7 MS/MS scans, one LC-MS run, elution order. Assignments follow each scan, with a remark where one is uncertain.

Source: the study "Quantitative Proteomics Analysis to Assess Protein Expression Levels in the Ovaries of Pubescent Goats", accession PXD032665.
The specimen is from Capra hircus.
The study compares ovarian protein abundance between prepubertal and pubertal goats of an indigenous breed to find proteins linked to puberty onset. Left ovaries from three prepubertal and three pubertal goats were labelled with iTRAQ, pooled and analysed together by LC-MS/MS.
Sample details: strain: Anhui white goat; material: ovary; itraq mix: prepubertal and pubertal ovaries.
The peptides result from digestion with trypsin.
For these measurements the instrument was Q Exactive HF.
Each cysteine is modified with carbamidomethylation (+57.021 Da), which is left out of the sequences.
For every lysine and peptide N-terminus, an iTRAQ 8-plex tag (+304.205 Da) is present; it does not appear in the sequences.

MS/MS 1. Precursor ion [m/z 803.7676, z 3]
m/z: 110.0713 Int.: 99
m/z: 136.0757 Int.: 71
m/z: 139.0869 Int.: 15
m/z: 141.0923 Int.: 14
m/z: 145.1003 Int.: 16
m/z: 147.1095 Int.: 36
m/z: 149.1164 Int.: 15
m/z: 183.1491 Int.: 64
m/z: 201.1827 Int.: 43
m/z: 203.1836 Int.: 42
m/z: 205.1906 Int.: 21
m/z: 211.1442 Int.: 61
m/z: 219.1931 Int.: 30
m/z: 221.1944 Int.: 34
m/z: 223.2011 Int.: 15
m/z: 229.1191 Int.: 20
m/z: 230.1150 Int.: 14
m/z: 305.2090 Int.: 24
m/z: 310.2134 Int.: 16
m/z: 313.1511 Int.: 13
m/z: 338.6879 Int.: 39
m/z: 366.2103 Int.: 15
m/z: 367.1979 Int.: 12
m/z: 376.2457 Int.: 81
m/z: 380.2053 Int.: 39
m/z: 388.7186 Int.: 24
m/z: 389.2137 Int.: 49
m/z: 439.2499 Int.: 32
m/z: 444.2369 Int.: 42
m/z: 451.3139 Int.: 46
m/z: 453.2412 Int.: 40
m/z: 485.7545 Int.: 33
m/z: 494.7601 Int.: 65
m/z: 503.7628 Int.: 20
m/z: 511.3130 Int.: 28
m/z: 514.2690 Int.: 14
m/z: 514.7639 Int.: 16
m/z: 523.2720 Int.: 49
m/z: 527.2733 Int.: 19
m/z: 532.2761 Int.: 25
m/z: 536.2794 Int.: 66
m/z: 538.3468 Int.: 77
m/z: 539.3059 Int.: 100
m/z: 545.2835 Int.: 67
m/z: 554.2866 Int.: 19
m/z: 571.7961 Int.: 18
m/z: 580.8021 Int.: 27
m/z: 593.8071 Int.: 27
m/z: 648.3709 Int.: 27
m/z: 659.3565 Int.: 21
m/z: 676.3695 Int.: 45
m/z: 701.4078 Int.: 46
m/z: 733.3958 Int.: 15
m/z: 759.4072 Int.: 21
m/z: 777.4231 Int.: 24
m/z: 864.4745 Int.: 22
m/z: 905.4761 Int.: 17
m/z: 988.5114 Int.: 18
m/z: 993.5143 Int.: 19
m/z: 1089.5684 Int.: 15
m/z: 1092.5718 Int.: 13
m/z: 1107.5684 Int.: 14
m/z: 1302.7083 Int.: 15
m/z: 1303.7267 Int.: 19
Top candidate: AYHTQTTPLVEYYSK
Confidence in the match: almost certain
Intensity explained: 69%
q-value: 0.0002
Residues whose order the peaks leave open: P8-L9
Annotated peaks:
mz,ion
451.3139,y1 +K
538.3468,y2 +S
701.4078,y3 +Y
864.4745,y4 +Y
993.5143,y5 +E
1092.5718,y6 +V
1302.7083,y8 +PL
376.2457,b1 +A
539.3059,b2 +Y
676.3695,b3 +H
338.6879,b3++
777.4231,b4 +T
389.2137,b4++
905.4761,b5 +Q
453.2412,b5++
503.7628,b6++ +T
1107.5684,b7 +T
554.2866,b7++
659.3565,b9++ +PL
759.4072,b4-H2O
380.2053,b4-H2O++
444.2369,b5-H2O++
988.5114,b6-H2O
494.7601,b6-H2O++
1089.5684,b7-H2O
545.2835,b7-H2O++
593.8071,b8-H2O++
511.3130,a2
648.3709,a3
183.1491,internal PL-CO
211.1442,internal PL
229.1191,internal VE
310.2134,internal PLV
439.2499,internal PLVE
110.0713,Imm-H
136.0757,Imm-Y
305.2090,tag ion

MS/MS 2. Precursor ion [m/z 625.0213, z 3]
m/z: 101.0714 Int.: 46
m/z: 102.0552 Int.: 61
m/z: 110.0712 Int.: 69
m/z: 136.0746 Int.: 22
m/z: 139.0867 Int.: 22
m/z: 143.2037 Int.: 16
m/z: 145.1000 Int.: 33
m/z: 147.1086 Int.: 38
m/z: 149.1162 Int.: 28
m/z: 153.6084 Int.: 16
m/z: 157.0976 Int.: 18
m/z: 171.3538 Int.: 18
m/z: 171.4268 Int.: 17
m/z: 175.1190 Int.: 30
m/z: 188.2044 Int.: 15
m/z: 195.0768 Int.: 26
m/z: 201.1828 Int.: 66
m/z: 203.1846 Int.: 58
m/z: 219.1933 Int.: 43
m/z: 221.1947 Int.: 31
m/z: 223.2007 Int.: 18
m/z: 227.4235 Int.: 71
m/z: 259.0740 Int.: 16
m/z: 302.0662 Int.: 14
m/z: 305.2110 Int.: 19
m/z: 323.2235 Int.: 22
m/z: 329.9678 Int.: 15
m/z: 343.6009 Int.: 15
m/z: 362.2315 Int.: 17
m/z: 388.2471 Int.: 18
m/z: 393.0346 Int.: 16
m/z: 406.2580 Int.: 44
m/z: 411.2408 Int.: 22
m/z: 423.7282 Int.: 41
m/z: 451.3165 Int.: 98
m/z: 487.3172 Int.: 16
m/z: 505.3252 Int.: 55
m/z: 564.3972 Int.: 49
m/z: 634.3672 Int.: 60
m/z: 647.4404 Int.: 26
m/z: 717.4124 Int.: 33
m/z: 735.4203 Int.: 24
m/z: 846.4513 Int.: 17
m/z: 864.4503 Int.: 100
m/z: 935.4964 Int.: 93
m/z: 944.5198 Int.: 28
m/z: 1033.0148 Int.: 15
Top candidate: TVETEAVQM(+15.99)LK
Confidence in the match: almost certain
Intensity explained: 44%
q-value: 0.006
Residues whose order the peaks leave open: V7-M9
Annotated peaks:
mz,ion
451.3165,y1 +K
564.3972,y2 +L
406.2580,b1 +T
505.3252,b2 +V
634.3672,b3 +E
735.4203,b4 +T
864.4503,b5 +E
935.4964,b6 +A
487.3172,b2-H2O
717.4124,b4-H2O
846.4513,b5-H2O
101.0714,Imm-Q
102.0552,Imm-E
305.2110,tag ion

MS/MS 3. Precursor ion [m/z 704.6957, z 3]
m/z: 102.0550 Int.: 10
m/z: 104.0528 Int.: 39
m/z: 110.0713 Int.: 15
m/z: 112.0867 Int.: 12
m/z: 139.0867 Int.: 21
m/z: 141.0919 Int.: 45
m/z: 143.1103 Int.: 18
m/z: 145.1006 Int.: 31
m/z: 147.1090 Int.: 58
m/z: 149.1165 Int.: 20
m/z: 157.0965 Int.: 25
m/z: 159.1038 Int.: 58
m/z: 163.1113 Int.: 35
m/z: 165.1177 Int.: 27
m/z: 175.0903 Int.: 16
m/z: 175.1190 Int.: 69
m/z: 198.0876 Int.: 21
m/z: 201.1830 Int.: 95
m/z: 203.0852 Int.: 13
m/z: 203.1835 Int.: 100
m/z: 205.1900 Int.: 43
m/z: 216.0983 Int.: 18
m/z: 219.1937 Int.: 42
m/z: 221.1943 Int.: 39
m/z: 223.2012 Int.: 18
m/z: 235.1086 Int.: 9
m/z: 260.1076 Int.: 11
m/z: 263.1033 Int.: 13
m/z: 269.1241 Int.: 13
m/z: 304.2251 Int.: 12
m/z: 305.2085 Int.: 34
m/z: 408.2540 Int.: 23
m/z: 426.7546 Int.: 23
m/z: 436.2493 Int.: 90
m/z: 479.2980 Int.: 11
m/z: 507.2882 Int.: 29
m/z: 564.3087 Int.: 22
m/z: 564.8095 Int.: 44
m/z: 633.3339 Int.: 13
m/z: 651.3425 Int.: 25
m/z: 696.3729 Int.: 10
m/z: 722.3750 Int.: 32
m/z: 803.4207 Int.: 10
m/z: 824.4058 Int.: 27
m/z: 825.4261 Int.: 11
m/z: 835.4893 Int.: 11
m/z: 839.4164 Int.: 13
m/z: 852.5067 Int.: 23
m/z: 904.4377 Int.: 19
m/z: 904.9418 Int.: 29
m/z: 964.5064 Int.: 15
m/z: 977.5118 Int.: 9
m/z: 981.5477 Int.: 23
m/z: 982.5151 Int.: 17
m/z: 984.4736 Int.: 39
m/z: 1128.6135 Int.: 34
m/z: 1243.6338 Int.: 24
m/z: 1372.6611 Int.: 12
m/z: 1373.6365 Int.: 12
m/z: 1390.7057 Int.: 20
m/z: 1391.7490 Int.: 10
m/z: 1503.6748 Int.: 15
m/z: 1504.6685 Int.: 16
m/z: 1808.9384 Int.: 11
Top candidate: MAGSAFDFENMKR
Confidence in the match: almost certain
Intensity explained: 39%
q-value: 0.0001
Residues whose order the peaks leave open: N10-K12
Annotated peaks:
mz,ion
175.1190,y1 +R
852.5067,y4 +NMK
426.7546,y4++
981.5477,y5 +E
1128.6135,y6 +F
564.8095,y6++
1243.6338,y7 +D
1390.7057,y8 +F
436.2493,b1 +M
507.2882,b2 +A
564.3087,b3 +G
651.3425,b4 +S
722.3750,b5 +A
984.4736,b7 +FD
964.5064,y5-NH3
633.3339,b4-H2O
408.2540,a1
479.2980,a2
198.0876,internal AGS-H2O
216.0983,internal AGS
102.0550,Imm-E
104.0528,Imm-M
112.0867,Imm-R-NH3

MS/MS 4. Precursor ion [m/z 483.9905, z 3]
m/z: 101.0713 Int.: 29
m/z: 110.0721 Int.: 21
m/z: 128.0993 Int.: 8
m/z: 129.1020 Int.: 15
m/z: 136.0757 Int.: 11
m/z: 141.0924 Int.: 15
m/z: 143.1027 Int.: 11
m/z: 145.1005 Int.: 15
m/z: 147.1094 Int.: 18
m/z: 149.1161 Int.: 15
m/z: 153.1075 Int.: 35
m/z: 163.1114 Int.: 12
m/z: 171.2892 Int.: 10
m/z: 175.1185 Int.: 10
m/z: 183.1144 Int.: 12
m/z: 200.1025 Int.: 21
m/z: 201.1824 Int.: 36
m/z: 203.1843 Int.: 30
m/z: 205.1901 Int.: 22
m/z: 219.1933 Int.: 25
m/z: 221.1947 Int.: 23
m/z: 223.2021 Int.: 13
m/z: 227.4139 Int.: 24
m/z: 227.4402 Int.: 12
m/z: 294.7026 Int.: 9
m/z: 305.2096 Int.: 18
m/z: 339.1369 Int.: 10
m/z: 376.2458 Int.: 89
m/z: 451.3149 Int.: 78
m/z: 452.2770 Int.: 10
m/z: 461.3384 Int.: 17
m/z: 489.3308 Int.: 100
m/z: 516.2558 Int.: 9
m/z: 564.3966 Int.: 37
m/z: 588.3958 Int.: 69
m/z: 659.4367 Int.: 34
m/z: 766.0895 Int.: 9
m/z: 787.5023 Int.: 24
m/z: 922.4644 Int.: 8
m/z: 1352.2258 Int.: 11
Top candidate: ALVAQVIK
Confidence in the match: almost certain
Intensity explained: 53%
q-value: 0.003
Taxon: Capra hircus
Residues whose order the peaks leave open: none
Annotated peaks:
mz,ion
451.3149,y1 +K
564.3966,y2 +I
376.2458,b1 +A
489.3308,b2 +L
588.3958,b3 +V
659.4367,b4 +A
787.5023,b5 +Q
461.3384,a2
200.1025,internal AQ
101.0713,Imm-Q
305.2096,tag ion

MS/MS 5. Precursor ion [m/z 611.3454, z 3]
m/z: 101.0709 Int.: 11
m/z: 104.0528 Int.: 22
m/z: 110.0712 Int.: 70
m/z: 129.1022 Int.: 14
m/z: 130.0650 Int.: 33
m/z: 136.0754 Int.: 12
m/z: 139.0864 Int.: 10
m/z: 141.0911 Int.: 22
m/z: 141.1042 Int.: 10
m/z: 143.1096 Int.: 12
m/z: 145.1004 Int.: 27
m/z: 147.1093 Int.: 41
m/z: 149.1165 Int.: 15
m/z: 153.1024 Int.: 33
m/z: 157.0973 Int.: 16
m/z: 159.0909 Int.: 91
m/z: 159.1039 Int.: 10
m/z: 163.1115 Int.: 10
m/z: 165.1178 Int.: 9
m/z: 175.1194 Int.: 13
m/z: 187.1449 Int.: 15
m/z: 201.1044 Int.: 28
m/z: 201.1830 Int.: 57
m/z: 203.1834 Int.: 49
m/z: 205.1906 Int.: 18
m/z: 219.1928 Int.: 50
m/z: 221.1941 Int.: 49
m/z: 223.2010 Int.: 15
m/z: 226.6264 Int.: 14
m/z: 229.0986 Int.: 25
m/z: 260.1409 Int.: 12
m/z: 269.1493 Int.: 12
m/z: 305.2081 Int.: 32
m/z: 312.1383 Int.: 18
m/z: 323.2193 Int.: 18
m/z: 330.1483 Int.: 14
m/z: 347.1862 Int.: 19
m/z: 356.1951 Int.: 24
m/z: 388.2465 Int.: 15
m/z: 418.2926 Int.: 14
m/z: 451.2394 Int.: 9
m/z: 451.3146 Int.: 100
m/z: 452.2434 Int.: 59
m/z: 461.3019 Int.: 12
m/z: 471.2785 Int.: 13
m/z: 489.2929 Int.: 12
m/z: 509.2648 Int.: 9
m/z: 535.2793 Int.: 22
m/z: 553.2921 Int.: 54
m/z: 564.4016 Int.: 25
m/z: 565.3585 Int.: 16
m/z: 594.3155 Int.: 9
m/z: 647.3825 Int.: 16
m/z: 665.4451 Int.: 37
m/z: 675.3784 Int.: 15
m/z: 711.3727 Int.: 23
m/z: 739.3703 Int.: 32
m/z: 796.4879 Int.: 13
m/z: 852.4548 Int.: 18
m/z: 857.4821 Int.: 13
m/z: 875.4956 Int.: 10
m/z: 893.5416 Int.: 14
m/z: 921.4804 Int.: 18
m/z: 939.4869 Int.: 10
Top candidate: M(+15.99)TWISPMTLK
Confidence in the match: almost certain
Intensity explained: 40%
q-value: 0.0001
Residues whose order the peaks leave open: none
Annotated peaks:
mz,ion
451.3146,y1 +K
564.4016,y2 +L
665.4451,y3 +T
796.4879,y4 +M
893.5416,y5 +P
452.2434,b1 +M(+15.99)
553.2921,b2 +T
739.3703,b3 +W
852.4548,b4 +I
939.4869,b5 +S
489.2929,b2-CH4SO
535.2793,b2-H2O
921.4804,b5-H2O
711.3727,a3
312.1383,internal PMT-H2O
330.1483,internal PMT
104.0528,Imm-M
159.0909,Imm-W
305.2081,tag ion

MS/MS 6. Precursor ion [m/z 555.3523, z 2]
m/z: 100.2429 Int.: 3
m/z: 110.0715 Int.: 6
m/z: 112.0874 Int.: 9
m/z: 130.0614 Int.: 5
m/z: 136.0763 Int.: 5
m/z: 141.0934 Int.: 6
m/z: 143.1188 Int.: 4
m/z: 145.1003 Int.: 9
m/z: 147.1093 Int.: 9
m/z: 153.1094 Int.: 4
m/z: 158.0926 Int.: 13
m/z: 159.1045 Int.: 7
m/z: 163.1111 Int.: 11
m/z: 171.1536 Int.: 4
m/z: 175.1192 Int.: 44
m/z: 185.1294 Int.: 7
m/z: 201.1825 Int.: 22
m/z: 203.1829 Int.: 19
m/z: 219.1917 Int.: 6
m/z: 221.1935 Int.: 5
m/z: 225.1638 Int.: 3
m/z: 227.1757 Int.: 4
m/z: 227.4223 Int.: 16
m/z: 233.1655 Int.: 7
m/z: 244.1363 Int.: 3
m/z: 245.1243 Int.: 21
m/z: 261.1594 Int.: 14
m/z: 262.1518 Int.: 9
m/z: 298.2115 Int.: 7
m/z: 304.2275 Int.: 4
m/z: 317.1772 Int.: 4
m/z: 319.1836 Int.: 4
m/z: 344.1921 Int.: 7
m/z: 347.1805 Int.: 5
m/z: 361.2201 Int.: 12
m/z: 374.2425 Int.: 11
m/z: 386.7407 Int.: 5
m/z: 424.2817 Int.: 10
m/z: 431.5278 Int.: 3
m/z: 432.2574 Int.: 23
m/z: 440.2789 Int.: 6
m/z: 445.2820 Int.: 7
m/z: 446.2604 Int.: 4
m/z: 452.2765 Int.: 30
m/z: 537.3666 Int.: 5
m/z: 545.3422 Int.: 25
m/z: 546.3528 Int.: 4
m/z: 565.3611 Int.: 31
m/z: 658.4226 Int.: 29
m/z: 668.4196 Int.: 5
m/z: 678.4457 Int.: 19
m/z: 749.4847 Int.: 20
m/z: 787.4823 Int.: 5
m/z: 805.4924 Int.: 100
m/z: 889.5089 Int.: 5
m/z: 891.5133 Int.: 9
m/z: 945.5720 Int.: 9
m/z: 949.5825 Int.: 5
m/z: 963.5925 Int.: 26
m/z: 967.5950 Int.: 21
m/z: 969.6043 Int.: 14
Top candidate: FLLAVSR
Confidence in the match: about even
Other possibilities: FILAVSR, about even
I/L variants: identical fragment masses.
Annotated peaks under the best match:
mz,ion
175.1192,y1 +R
262.1518,y2 +S
361.2201,y3 +V
432.2574,y4 +A
545.3422,y5 +L
658.4226,y6 +L
452.2765,b1 +F
565.3611,b2 +L
678.4457,b3 +L
749.4847,b4 +A
158.0926,y1-NH3
244.1363,y2-H2O
245.1243,y2-NH3
344.1921,y3-NH3
424.2817,a1
537.3666,a2
546.3528,p-H2O++
185.1294,internal LA
227.1757,internal LL
298.2115,internal LLA
112.0874,Imm-R-NH3

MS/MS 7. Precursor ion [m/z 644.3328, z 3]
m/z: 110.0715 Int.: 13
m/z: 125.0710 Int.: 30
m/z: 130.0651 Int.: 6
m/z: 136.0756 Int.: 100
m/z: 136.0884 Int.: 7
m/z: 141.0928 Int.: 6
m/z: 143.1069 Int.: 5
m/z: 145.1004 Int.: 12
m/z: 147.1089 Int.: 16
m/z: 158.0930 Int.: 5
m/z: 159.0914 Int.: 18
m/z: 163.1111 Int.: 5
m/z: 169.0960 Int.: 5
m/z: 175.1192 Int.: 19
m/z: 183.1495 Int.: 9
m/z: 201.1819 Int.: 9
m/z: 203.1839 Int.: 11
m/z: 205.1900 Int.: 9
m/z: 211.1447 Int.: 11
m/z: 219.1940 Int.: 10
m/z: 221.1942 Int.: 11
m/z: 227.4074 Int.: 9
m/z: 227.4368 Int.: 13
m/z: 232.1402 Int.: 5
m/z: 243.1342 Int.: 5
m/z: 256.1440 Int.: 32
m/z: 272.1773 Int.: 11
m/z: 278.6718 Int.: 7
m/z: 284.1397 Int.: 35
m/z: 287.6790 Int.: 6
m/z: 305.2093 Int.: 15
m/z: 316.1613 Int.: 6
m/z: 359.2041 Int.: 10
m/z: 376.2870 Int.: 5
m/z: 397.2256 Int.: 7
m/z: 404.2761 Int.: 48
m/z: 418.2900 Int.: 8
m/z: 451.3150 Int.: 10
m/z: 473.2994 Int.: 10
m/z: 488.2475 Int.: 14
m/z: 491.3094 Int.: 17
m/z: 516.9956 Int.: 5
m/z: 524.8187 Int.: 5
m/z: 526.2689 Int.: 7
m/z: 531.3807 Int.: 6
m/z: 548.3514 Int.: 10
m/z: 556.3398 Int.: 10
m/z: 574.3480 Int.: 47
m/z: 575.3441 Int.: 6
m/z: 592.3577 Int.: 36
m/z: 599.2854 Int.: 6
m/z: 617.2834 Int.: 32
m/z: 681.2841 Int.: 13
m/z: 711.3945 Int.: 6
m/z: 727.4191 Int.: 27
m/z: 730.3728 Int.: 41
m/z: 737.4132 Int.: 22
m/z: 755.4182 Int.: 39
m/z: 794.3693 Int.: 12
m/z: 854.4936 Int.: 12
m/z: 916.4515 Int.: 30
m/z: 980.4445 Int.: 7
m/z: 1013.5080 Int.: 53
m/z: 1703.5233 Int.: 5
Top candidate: VSTYVPWIEETM(+15.99)R
Confidence in the match: almost certain
Intensity explained: 54%
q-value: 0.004
Taxon: Capra hircus
Residues whose order the peaks leave open: E9-M12
Annotated peaks:
mz,ion
175.1192,y1 +R
681.2841,y5
794.3693,y6 +I
980.4445,y7 +W
404.2761,b1 +V
491.3094,b2 +S
592.3577,b3 +T
755.4182,b4 +Y
854.4936,b5 +V
158.0930,y1-NH3
359.2041,y3-CH4SO
488.2475,y4-CH4SO
617.2834,y5-CH4SO
730.3728,y6-CH4SO
916.4515,y7-CH4SO
473.2994,b2-H2O
574.3480,b3-H2O
737.4132,b4-H2O
376.2870,a1
136.0756,Imm-Y
159.0914,Imm-W
305.2093,tag ion